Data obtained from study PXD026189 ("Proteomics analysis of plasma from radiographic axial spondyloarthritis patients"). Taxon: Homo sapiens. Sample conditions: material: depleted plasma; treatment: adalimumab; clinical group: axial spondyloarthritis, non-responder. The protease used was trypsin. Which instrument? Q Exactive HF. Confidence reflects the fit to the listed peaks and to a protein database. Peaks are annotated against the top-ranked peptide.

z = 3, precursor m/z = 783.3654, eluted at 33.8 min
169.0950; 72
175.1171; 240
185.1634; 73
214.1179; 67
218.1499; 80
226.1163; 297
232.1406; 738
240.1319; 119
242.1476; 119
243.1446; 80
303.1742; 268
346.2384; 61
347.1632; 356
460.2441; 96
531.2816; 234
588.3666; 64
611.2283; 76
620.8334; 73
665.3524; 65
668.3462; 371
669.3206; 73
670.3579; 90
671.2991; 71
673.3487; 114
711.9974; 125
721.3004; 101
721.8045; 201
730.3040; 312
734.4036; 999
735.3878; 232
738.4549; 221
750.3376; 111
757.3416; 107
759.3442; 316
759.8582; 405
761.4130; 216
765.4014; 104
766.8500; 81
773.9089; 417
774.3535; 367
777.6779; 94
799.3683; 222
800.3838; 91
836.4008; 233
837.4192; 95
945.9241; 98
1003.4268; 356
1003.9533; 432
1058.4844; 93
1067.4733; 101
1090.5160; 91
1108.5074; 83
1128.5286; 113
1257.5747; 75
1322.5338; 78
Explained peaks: 175.1171: y1 +R, 232.1406: y2 +G, 347.1632: y3 +N[Deamidated], 460.2441: y4 +I, 531.2816: y5 +A, 668.3462: y6 +H, 1257.5747: y11, 945.9241: y16++, 1003.4268: y17++ +D, 1067.4733: y18++ +K, 750.3376: y19+++ +N[Deamidated], 1058.4844: y18-H2O++, 777.6779: p-NH3+++
Leading candidate: VN[Deamidated]KDDEEFIESNKMHAIN[Deamidated]GR (confidence 35%); else VNKDDEEFIESNKMHAIN[Deamidated]GR at M+1 (confidence 30%); else VNKDDEEFIESN[Deamidated]KMHAIN[Deamidated]GR (confidence 15%)
Observed mass: 2347.074 Da